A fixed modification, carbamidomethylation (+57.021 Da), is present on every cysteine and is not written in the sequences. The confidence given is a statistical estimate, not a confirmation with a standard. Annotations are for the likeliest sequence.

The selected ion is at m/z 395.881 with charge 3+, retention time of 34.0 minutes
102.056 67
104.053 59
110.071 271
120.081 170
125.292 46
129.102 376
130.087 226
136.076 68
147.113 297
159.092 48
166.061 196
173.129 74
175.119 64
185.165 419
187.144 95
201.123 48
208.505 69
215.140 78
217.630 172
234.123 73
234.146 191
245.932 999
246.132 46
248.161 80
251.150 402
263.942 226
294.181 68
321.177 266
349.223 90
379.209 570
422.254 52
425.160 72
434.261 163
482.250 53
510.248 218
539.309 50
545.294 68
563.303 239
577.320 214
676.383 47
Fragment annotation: 147.113 y1 +K, 234.146 y2 +S, 321.177 y3 +S, 434.261 y4 +L, 563.303 y5 +E, 676.383 y6 +I, 251.150 b2 +LH, 379.209 b3 +Q, 510.248 b4 +M, 129.102 y1-H2O, 130.087 y1-NH3, 545.294 y5-H2O, 482.250 a4, 173.129 LS-CO internal, 201.123 LS internal, 102.056 imm. E, 104.053 imm. M, 110.071 imm. H
Top candidate: LHQMIELSSK
Match probability: 99%
Other possibilities: none
PTMs: none; Chemical formula: C51H88N14O16S; Cleavages seen: 8 of 9; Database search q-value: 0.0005; Protein: Heat shock 70 kDa protein 12A (HSPA12A, O43301); Location: 251-260; Taxon: Homo sapiens; Residues whose order the peaks leave open: L1-H2

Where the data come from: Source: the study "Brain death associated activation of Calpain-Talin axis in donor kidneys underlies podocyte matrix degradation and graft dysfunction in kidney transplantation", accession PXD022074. The origin of the sample is Homo sapiens. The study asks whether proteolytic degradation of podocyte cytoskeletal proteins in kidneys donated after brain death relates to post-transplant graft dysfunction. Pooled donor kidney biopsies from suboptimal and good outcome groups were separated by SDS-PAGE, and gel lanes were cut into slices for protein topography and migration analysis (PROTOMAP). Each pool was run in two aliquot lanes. The digestion used trypsin. The instrument used was Q Exactive HF.